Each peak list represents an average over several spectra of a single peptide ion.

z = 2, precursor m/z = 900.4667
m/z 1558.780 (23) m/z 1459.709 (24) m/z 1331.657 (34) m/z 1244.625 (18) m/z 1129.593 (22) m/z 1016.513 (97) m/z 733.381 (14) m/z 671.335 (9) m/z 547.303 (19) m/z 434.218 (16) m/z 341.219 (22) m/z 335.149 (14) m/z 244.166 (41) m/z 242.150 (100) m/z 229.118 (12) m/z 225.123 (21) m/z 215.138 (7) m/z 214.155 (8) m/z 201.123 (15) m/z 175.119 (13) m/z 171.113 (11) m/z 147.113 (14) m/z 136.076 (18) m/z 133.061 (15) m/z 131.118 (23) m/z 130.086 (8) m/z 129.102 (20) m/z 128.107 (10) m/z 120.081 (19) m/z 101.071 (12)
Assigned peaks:
175.119: y1
335.149: y2
434.218: y3
547.303: y4
733.381: y5
1016.513: y7
1129.593: y8
1244.625: y9
1331.657: y10
1459.709: y11
1558.780: y12
242.150: b2
341.219: b3
671.335: b6
225.123: b2-NH3
214.155: a2
201.123: int DL-CO
229.118: int DL
101.071: Imm-Q
Candidates, best first: {"LQVQSDLPWWLVC[Carbamidomethyl]R": 0.99}
Theoretical neutral mass: 1798.9189 Da; Residues the ladder does not order: L1-Q2, P8-W9

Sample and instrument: The sample comes from Escherichia coli. Fragmentation was done with HCD.